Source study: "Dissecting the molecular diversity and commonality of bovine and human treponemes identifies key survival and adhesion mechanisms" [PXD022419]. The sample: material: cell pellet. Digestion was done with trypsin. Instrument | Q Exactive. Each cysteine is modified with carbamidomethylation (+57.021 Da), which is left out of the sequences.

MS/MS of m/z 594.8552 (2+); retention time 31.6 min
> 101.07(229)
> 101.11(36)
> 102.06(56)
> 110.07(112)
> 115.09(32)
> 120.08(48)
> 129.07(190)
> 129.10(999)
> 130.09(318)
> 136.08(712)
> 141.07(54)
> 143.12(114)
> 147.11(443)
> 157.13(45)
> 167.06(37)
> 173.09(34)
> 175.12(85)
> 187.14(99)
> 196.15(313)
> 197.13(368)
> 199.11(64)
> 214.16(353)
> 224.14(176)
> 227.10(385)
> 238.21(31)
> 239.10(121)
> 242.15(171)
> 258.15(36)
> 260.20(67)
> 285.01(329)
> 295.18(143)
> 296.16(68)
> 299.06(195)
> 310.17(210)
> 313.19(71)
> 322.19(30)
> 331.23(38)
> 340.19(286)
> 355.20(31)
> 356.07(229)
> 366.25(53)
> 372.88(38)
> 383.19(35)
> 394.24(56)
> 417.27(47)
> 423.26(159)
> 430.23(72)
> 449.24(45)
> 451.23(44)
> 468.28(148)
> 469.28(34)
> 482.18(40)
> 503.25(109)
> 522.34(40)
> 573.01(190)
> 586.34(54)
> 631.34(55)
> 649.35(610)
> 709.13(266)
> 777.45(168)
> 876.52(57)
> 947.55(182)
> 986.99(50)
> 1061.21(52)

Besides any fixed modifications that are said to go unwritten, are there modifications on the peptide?
Negative.

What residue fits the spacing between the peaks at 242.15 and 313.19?
Measured gap 71.04 versus residue mass 71.04: a match to alanine (A).

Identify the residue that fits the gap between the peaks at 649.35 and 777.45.
A residue mass of 128.09, that of lysine (K), matches the observed gap of 128.10.

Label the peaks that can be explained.
a1 (101.07); imm(K) (101.11); imm(E) (102.06); y1-H2O (129.10); y1-NH3 (130.09); imm(Y) (136.08); y1 (147.11); internal-PE-CO (199.11); a2 (214.16); b2-H2O (224.14); internal-PE (227.10); b2 (242.15); b3-H2O (295.18); b3-NH3 (296.16); y2 (310.17); b3 (313.19); internal-PEI (340.19); internal-KPE (355.20); b4-H2O (394.24); y3 (423.26); internal-KPEI (468.28); internal-PEIY (503.25); b5-H2O (522.34); precursor-NH3^2+ (586.34); y5-H2O (631.34); y5 (649.35); y6 (777.45); y7 (876.52); y8 (947.55)

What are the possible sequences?
QLAVKPEIYK
Estimated probability: 99%

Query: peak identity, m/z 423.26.
m/z 423.26 is y3: the last 3 residues (IYK), charge 1+.

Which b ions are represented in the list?
b2 and b3.